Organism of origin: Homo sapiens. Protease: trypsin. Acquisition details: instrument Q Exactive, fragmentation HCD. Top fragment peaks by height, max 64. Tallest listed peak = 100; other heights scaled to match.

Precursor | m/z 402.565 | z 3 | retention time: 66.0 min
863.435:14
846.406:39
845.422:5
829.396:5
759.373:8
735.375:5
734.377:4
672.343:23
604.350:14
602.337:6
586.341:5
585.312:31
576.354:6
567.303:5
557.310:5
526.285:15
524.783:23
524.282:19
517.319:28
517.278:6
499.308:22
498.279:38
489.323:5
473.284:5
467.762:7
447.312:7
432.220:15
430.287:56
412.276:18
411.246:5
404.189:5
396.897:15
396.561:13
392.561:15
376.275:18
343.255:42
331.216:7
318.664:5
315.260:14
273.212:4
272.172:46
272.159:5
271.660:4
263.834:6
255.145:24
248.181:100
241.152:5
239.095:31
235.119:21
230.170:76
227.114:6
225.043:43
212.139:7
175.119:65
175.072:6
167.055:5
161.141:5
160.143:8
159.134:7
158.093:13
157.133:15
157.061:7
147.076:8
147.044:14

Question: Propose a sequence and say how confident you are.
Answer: [+229.1629]-LSSSSSRPR, 99%

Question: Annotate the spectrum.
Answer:
147.076  int SS-CO
157.061  int SS-H2O
158.093  y1-NH3
175.072  int SS
175.119  y1
230.170  intact tag
255.145  y2-NH3
272.172  y2
315.260  a1
343.255  b1
396.561  p-H2O+++
396.897  p-H2O+++ M+1
411.246  y3-NH3
412.276  b2-H2O
430.287  b2
432.220  y8++
467.762  b7++
489.323  a3
498.279  y4-NH3
499.308  b3-H2O
517.319  b3
576.354  a4
585.312  y5-NH3
586.341  b4-H2O
602.337  y5
604.350  b4
672.343  y6-NH3
759.373  y7-NH3
845.422  y8-H2O
846.406  y8-NH3
863.435  y8

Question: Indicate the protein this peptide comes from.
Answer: CREB-regulated transcription coactivator 2 (CRTC2, Q53ET0), residues 235 to 243.